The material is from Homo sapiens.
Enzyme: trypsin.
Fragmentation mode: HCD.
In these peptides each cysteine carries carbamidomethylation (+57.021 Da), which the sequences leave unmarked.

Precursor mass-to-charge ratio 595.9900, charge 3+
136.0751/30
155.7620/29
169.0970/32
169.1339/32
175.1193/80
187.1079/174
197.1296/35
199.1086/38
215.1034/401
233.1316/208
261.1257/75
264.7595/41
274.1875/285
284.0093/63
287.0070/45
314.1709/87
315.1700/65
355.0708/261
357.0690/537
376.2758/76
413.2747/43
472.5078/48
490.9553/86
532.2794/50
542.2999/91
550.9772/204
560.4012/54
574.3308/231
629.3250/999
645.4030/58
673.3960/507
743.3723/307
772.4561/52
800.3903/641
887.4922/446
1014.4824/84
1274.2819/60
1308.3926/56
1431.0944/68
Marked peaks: 175.1193 -> y1 | 274.1875 -> y2 | 532.2794 -> y4 | 629.3250 -> y5 | 315.1700 -> y5(2+) | 743.3723 -> y6 | 800.3903 -> y7 | 1014.4824 -> y9 | 261.1257 -> b2 | 574.3308 -> b5 | 673.3960 -> b6 | 772.4561 -> b7 | 887.4922 -> b8 | 197.1296 -> b2-CH4SO | 233.1316 -> a2 | 645.4030 -> a6 | 187.1079 -> int VD-CO | 215.1034 -> int VD | 314.1709 -> int VVD | 413.2747 -> int SLLV
Match: M(ox)LSLLVVDVGNPEEVR - 0.90
Mods: oxidation on M1; Elemental formula: C77H132N20O26S; Mass error: +7.8 ppm; Share of listed intensity explained: 72%; Cleavages seen: 11 of 15; Protein match: Gem-associated protein 4 (GEMIN4, P57678)